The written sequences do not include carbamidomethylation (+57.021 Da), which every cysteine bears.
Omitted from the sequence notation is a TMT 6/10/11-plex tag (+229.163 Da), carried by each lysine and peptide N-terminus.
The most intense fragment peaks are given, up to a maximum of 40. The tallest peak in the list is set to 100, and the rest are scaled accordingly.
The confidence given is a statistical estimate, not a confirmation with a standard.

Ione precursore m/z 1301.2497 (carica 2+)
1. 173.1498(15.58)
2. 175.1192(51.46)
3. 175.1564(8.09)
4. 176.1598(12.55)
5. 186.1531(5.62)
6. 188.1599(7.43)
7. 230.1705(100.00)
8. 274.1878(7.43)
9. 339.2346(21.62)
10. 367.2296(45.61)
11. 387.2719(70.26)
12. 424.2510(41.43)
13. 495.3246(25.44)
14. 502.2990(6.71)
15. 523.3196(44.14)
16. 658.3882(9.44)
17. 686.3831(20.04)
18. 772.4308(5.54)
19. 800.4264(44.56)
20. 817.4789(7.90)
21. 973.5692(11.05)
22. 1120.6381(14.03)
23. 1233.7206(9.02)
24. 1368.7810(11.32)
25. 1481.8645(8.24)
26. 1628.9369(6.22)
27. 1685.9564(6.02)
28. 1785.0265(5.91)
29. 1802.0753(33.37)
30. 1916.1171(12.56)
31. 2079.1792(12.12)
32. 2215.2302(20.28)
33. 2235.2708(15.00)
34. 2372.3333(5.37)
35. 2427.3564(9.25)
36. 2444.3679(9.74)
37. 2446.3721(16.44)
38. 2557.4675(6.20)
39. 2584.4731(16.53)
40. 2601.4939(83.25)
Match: HGVYNPNKIFGVTTLDIVR 0.99
PTMs: only the fixed ones | Molecular formula: C114[13C]8H195N29[15N]2O31 | Error: +0.2 ppm | Bond coverage: 14 of 18 | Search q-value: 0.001 | Source protein: Malate dehydrogenase, mitochondrial (MDH2, P40926) | Protein positions: 158-176 | Observed mass: 2600.485 Da
Assignments:
m/z 230.17: tag ion
m/z 2601.49: precursor
m/z 387.27: y3
m/z 175.12: y1
m/z 367.23: b1
m/z 800.43: b5
m/z 523.32: b3
m/z 424.25: b2
m/z 1802.08: y14
m/z 495.32: a3
m/z 339.23: a1
m/z 2215.23: b16
m/z 686.38: b4
m/z 2235.27: y18
m/z 1120.64: y10
m/z 1916.12: y15
m/z 2079.18: y16
m/z 1368.78: b8
m/z 973.57: y9
m/z 658.39: a4
m/z 1233.72: y11
m/z 1481.86: b9
m/z 817.48: y7
m/z 274.19: y2
m/z 502.30: y4
m/z 1628.94: b10
m/z 1685.96: b11
m/z 1785.03: b12
m/z 772.43: a5

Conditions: The sample is from Homo sapiens. Recorded for this sample: strain: iPSC line with NKX2-1 GFP and SFTPC tdTomato reporters; material: iPSC-derived alveolar epithelial type 2 cells; genotype: doxycycline-inducible KRAS G12D in AAVS1; extract: whole proteome; tmt mix: doxycycline vs vehicle. The proteins had been digested by trypsin. MS/MS acquired on Q Exactive HF-X. Multiply charged fragments may be listed at their singly charged m/z, since the data were charge-deconvoluted.